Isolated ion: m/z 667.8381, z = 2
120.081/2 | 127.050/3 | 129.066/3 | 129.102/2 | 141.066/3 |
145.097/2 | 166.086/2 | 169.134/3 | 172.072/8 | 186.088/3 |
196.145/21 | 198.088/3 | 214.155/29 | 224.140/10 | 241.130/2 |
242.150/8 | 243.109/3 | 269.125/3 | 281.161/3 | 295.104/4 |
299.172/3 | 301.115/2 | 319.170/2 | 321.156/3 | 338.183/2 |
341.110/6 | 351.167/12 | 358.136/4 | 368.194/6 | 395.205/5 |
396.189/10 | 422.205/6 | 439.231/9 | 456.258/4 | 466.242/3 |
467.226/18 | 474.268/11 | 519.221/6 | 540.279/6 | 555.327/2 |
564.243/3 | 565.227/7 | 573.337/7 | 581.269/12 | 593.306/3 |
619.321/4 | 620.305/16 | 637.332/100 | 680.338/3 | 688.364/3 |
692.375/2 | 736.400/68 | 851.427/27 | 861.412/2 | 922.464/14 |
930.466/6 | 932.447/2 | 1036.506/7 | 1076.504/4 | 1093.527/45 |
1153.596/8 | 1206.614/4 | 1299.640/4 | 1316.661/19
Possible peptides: {"QLGNADVPTTRY": "confident"}
Chemical formula: C57H91N17O20; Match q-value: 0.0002; Observed mass: 1333.662 Da; Order taken from the database: none
Fragment matches: 637.332 is y(5); 736.400 is y(6); 1093.527 is y(10); 214.155 is a(2); 851.427 is y(7); 467.226 is b(5)-17; 620.305 is y(5)-17; 922.464 is y(8); 581.269 is b(6)-18; 224.140 is b(2)-18; 396.189 is b(4)-17; 439.231 is y(3); 172.072 is internal-GN; 242.150 is b(2); 1153.596 is b(11); 1036.506 is y(9); 422.205 is y(3)-17; 540.279 is y(4); 395.205 is b(4)-18; 456.258 is internal-PTTR; 358.136 is internal-GNAD; 1206.614 is y(11); 619.321 is y(5)-18; 1076.504 is y(10)-17; 680.338 is b(7)-18; 186.088 is internal-NA; 243.109 is internal-GNA; 466.242 is b(5)-18; 299.172 is b(3); 321.156 is y(2)-17; 281.161 is b(3)-18; 338.183 is y(2); 301.115 is internal-NAD

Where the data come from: This sample is of Caenorhabditis elegans origin. Sample conditions: strain: syp-4::ha(ie29); gfp::cosa-1(meIs8); genotype: HA-tagged SYP-4, GFP-tagged COSA-1; material: meiotic nuclei from germline; time: young adult (48 hours after L1); medium: peptone-enriched nematode growth medium with E. coli OP50; treatment: bait: anti-HA antibody (SYP-4::HA); extract: anti-HA immunoprecipitation, in-gel digestion. Proteins were proteolysed with chymotrypsin.